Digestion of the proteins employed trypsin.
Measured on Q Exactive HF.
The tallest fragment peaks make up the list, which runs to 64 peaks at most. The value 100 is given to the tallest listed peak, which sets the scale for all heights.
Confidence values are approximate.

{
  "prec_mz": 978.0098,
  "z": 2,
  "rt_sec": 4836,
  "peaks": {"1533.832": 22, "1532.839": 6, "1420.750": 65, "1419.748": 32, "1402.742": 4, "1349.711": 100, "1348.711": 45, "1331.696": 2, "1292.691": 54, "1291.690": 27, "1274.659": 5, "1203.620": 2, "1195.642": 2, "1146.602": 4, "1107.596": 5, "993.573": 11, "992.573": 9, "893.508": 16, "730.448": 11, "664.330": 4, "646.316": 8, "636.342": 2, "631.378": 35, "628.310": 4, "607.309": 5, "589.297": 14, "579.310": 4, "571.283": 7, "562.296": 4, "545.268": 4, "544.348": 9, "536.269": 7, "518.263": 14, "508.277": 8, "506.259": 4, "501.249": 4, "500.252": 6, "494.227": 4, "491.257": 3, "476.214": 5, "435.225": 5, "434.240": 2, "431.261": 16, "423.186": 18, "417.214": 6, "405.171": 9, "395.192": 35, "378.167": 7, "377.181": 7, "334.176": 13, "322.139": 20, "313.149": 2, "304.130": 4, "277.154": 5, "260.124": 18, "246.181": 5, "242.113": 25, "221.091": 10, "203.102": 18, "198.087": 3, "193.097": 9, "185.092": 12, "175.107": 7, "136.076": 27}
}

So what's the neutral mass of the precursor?
1954.005 Da, calculated as (m/z − 1.00728) × 2.

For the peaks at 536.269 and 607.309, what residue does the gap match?
Between the peaks lies a gap of 71.040, matching alanine (A), for which the residue mass is 71.037.

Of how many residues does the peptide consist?
Length: 19 residues.

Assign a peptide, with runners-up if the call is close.
TTGYLAGPSDVYVSLGQVK
How sure: 0.99

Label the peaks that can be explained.
immonium Y = 136.076 | a(2) = 175.107 | b(2)-H2O = 185.092 | int(GY-CO) = 193.097 | b(2) = 203.102 | int(GY) = 221.091 | b(3)-H2O = 242.113 | y(2) = 246.181 | b(3) = 260.124 | int(YL) = 277.154 | int(TGY-H2O) = 304.130 | int(AGPS) = 313.149 | int(TGY) = 322.139 | int(GYL) = 334.176 | int(DVY) = 378.167 | a(4) = 395.192 | b(4) = 423.186 | y(4) = 431.261 | int(TGYL) = 435.225 | a(5) = 508.277 | b(5)-H2O = 518.263 | b(5) = 536.269 | y(5) = 544.348 | a(6) = 579.310 | b(6)-H2O = 589.297 | b(6) = 607.309 | y(6) = 631.378 | b(7)-H2O = 646.316 | b(7) = 664.330 | y(7) = 730.448 | y(8) = 893.508 | y(9) = 992.573 | y(10) = 1107.596 | y(12)-NH3 = 1274.659 | y(12) = 1291.690 | y(13)-NH3 = 1331.696 | y(13) = 1348.711 | y(14) = 1419.748 | y(15) = 1532.839

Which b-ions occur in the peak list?
b2, b3, b4, b5, b6 and b7.